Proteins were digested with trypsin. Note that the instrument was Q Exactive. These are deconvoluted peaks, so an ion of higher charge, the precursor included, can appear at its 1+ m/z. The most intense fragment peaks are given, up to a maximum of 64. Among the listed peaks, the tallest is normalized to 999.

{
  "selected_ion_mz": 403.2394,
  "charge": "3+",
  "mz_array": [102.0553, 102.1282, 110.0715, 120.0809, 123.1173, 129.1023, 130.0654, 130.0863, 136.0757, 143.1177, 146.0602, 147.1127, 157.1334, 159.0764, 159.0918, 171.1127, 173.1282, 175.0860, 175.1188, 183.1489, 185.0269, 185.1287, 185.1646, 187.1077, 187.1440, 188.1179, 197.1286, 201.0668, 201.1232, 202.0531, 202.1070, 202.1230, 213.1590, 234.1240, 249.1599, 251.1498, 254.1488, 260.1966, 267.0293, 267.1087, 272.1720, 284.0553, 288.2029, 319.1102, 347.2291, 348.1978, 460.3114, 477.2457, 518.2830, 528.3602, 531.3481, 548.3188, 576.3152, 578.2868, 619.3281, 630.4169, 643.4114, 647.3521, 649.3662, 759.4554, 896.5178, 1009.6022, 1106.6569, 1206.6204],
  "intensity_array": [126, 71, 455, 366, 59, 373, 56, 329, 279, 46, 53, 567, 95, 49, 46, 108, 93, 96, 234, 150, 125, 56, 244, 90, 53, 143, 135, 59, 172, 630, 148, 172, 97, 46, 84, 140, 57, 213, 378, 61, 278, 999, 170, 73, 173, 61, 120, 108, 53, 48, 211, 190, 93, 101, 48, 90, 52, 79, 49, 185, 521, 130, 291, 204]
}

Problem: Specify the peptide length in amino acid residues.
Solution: It contains 11 residues.

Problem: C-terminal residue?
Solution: Lysine (K)

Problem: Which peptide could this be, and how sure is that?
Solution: TPLHEVALSIK, 0.99

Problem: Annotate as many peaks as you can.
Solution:
mz,ion
102.0553,imm E
110.0715,imm H
129.1023,y1-H2O
130.0863,y1-NH3
147.1127,y1
171.1127,a2
260.1966,y2
347.2291,y3
460.3114,y4
477.2457,internal PLHE
531.3481,y5
576.3152,internal PLHEV
578.2868,b5
630.4169,y6
647.3521,internal PLHEVA
759.4554,y7
896.5178,y8
1009.6022,y9
1106.6569,y10

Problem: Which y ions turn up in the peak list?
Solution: y1, y2, y3, y4, y5, y6, y7, y8, y9 and y10.

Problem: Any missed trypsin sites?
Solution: No.

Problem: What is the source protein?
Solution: RNA helicase (dhx9, A0A8M1P3F9), residues 802 to 812.